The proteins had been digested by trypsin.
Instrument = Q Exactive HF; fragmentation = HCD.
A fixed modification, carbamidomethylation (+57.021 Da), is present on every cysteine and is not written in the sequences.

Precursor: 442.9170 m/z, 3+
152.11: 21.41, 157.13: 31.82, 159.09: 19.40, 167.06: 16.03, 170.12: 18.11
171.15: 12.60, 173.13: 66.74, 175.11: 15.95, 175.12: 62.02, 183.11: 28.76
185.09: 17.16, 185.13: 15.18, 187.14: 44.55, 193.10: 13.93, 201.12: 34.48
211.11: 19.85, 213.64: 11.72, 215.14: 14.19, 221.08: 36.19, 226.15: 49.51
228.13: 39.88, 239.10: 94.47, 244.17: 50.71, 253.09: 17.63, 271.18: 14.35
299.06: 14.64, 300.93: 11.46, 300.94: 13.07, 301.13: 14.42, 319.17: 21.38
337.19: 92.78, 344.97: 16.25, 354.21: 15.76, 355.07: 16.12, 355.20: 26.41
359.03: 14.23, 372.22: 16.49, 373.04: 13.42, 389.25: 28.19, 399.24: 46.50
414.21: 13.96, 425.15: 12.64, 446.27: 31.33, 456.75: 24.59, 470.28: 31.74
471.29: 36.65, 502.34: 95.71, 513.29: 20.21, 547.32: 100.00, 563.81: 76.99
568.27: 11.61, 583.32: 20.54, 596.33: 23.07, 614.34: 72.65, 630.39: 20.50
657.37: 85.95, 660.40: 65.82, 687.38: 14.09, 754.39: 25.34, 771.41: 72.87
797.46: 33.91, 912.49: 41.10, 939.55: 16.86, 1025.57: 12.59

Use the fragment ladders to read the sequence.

Neutral precursor mass: 1325.729 Da, from m/z 442.9170 at charge 3+.

The y-ion series, read from the C-terminus, with a start of 19.018 (water plus a proton):
y1 175.12: +156.10 = R
y? 389.25: +214.13 = possibly L/I + T
y? 446.27: +57.02 = G
y? 547.32: +101.05 = T
y? 660.40: +113.08 = L/I
y? 797.46: +137.06 = H
y? 912.49: +115.03 = D
y? 1025.57: +113.08 = L/I
MH+ exceeds the last y ion by 301.17, corresponding to a gap, left open

Sequence with mass gaps: <gap 301.17>LDHLTG<gap 214.13>R. Any L could be I.

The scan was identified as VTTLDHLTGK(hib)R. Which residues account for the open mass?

The gap of 301.17 is VTT, calculated 301.164.
The gap of 214.13 is K(hib), calculated 214.132.
The peptide's calculated mass is 1325.730 Da.

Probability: 0.90
Assignments:
  547.32 y4
  563.81 y9^2+
  614.34 y10^2+
  173.13 a2
  660.40 y5
  175.12 y1
  399.24 y6^2+
  912.49 y7
  201.12 b2
  797.46 y6
  446.27 y3
  183.11 b2-18
  389.25 y2
  456.75 y7^2+
  513.29 y8^2+
  372.22 y2-17
  1025.57 y8